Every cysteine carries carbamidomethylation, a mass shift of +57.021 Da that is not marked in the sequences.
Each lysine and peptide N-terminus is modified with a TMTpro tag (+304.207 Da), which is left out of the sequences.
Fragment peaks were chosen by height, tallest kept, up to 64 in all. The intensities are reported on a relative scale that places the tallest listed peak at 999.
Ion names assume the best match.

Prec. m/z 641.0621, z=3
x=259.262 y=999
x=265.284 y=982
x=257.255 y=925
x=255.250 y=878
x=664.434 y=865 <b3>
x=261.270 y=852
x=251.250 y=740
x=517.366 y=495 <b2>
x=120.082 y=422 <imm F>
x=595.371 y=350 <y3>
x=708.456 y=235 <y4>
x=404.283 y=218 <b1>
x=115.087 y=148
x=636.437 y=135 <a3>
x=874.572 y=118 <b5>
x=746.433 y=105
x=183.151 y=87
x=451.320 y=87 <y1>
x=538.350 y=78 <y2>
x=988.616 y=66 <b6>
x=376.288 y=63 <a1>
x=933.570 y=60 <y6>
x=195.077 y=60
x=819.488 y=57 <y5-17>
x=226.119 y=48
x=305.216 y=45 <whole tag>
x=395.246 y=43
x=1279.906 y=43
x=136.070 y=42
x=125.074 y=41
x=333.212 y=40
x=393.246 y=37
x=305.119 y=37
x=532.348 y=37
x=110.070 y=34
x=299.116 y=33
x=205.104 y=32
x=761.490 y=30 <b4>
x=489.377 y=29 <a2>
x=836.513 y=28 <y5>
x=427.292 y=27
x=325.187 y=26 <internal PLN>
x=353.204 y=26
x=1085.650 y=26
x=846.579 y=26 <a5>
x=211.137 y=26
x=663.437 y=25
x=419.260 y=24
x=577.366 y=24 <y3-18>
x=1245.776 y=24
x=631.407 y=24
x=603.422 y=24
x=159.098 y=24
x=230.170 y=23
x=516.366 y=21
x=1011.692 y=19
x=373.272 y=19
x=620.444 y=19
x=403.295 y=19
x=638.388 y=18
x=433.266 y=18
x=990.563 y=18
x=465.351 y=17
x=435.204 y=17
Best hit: VLFPLNPQLGSK 99%
Modified residues: only the fixed ones | Molecular formula: C78[13C]14H151N17[15N]4O22 | Bonds covered: 11 of 11 | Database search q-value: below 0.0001 | Protein match: Complement component receptor 1-like protein (Cr1l, A0A9J7G080) | Neutral mass: 1920.164 Da

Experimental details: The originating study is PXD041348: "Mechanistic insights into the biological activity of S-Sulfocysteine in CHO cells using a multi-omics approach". The sample analysed here came from Cricetulus griseus. Experimental condition: run type: fraction series; strain: CHO-K1 GS; material: cells; extract: tryptic peptides, high pH reversed-phase fraction; fraction: fraction 4. enzyme=trypsin. Instrument for these spectra: timsTOF Pro.